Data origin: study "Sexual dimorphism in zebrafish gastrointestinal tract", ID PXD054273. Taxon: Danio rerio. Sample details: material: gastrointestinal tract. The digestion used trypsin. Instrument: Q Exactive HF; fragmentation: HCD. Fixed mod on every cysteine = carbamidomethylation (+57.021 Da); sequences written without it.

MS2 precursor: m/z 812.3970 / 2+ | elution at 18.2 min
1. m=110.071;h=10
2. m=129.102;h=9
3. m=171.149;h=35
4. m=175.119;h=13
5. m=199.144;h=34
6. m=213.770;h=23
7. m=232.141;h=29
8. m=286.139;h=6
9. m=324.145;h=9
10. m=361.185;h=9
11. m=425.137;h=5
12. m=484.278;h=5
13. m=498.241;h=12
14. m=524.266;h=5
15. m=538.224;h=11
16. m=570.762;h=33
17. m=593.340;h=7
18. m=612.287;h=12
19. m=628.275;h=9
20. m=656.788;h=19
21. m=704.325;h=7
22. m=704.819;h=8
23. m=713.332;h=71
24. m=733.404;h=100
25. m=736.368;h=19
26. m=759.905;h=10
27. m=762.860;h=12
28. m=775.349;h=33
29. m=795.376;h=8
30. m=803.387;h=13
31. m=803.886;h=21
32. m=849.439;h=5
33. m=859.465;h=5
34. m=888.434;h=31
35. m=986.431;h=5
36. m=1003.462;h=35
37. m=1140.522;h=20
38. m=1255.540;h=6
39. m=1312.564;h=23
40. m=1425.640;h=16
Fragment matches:
175.119: y1 +R
232.141: y2 +G
361.185: y3 +E
498.241: y4 +H
612.287: y5 +N
775.349: y6 +Y
888.434: y7 +I
1003.462: y8 +D
1140.522: y9 +H
570.762: y9^2+
1255.540: y10 +D
628.275: y10^2+
1312.564: y11 +G
656.788: y11^2+
1425.640: y12 +L
713.332: y12^2+
762.860: y13^2+ +V
199.144: b2 +VV
484.278: b5 +LGD
736.368: b7 +HD
849.439: b8 +I
986.431: y8-17
704.325: y12-18^2+
704.819: y12-17^2+
171.149: a2
803.387: parent-18^2+
803.886: parent-17^2+
286.139: LGD internal
110.071: immonium H
Peptide matches:
1) VVLGDHDIYNHEGR (confident, 99%)
Mods: none; Molecular formula: C70H106N22O23; Monoisotopic mass: 1622.7801 Da; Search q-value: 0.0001; Protein match: pancreatic elastase (cela1.3, A0A8M9PRR3); Residues: 99-112; Species: Danio rerio; Measured neutral mass: 1622.779 Da